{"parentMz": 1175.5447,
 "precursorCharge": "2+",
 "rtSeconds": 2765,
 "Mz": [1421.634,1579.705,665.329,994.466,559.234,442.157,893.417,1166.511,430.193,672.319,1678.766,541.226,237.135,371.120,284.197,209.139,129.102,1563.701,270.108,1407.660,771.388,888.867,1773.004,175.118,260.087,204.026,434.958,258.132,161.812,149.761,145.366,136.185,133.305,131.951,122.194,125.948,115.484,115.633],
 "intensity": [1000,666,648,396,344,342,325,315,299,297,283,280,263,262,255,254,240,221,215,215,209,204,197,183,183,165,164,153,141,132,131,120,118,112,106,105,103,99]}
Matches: no confident match

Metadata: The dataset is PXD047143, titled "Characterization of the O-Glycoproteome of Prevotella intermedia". The material is from Prevotella intermedia ATCC 25611 = DSM 20706. Experimental condition: strain: ATCC 25611. Protease used: trypsin. Acquired on Orbitrap Fusion Lumos.